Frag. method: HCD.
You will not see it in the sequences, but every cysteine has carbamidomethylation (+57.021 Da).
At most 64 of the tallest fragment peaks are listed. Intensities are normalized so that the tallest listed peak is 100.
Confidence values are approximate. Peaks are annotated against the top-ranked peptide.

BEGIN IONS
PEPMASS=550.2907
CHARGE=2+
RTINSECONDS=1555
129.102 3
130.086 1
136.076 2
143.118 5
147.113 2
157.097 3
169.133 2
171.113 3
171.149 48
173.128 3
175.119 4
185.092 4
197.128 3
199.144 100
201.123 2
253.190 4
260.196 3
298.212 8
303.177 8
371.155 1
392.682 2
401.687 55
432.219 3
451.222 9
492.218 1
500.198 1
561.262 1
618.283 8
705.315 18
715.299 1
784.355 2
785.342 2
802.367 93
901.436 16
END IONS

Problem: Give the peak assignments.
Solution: y1 at 175.119, y2 at 303.177, y3 at 432.219, y4 at 561.262, y5 at 618.283, y6 at 705.315, y7 at 802.367, y7++ at 401.687, y8 at 901.436, y8++ at 451.222, b2 at 199.144, b3 at 298.212, y7-H2O at 784.355, y7-NH3 at 785.342, y7-H2O++ at 392.682, a2 at 171.149, internal-PS-CO at 157.097, internal-VP-CO at 169.133, internal-PS at 185.092, internal-VP at 197.128, internal-PSGQ[Deamidated] at 371.155, internal-PSGQ[Deamidated]E at 500.198

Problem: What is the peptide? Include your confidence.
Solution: VVVPSGQ[Deamidated]EQR
Estimated confidence: 0.99

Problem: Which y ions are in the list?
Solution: y1, y2, y3, y4, y5, y6, y7 and y8.

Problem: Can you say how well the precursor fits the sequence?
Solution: From the calculated m/z, 550.2907, an error of -0.1 ppm follows.

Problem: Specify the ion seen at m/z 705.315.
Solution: The peak at m/z 705.315 is y6: the last 6 residues (SGQEQR), charge 1+.